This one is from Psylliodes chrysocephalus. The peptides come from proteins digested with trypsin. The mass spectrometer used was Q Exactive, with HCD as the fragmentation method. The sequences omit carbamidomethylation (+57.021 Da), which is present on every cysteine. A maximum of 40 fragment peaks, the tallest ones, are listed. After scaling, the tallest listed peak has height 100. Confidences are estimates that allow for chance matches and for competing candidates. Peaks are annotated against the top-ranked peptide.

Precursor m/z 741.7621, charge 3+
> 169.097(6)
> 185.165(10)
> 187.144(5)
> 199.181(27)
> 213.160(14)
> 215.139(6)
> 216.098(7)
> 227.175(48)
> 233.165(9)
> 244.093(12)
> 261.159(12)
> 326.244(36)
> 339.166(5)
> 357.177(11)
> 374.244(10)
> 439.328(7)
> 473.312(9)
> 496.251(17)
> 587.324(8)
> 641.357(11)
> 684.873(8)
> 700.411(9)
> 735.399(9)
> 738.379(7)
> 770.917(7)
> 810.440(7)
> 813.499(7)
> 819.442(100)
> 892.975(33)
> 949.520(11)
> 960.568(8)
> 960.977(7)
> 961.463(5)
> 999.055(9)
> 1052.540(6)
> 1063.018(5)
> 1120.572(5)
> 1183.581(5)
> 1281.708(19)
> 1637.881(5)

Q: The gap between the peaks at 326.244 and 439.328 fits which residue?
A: The interval measures 113.084 and matches leucine or isoleucine (L/I), residue mass 113.084.

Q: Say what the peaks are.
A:
int. PA 169.097
int. LV-CO 185.165
a2 199.181
int. LV 213.160
b2 227.175
int. LF-CO 233.165
int. LF 261.159
b3 326.244
int. PATS 357.177
int. FIL 374.244
b4 439.328
int. LVLF 473.312
y6 587.324
y12^2 641.357
y13^2 684.873
y7 700.411
y14^2 735.399
y15^2 770.917
y16-H2O^2 810.440
y8 813.499
y16^2 819.442
y17^2 892.975
y18^2 949.520
y9 960.568
y19^2 999.055
y12 1281.708
y16 1637.881

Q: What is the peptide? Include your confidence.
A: ILVLFPATSPSHFILGNALGR (secure, 99%)

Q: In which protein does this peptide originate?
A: UDP-glucuronosyltransferase (PSYICH_LOCUS3475, A0A9P0G4U0), residues 20 to 40.